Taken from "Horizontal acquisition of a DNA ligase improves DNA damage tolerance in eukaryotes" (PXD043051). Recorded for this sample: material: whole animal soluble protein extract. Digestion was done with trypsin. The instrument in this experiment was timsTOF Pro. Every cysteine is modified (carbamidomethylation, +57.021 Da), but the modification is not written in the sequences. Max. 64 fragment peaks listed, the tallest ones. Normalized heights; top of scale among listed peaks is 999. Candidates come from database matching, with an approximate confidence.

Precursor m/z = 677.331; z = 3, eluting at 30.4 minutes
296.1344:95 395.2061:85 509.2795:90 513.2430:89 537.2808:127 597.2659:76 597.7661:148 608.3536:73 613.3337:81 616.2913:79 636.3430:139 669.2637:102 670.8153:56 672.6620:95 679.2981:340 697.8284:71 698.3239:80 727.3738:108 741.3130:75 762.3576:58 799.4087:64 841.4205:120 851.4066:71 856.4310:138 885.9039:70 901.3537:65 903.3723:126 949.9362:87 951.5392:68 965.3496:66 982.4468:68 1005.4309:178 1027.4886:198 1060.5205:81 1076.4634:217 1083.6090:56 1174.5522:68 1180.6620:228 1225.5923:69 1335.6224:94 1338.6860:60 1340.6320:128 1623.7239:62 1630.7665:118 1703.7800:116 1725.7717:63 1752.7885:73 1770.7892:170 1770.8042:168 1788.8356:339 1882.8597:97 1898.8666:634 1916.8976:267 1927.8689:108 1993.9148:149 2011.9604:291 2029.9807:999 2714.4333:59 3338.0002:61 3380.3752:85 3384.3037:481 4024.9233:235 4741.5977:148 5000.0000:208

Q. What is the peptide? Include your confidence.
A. LQSAHVYGFGENNHDTLK
Assignment confidence: confident, 99%

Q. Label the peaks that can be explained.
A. 296.1344 internal SAH, 395.2061 internal SAHV, 537.2808 b5, 608.3536 a6, 613.3337 y5, 616.2913 y11^2, 636.3430 b6, 697.8284 y12^2, 698.3239 y12^2 iso1, 727.3738 y6, 799.4087 b7, 841.4205 y7, 851.4066 y15^2, 856.4310 b8, 885.9039 b16^2, 1027.4886 y9, 1060.5205 b10, 1174.5522 y10, 1630.7665 y14, 1752.7885 b16-H2O, 1770.7892 b16, 1788.8356 y16, 1916.8976 y17, 2029.9807 parent

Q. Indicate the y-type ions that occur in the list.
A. y5, y6, y7, y9, y10, y11, y12, y14, y15, y16 and y17.

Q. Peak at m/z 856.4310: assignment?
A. mz=856.4310; ion=b8; description=the first 8 residues (LQSAHVYG), charge 1+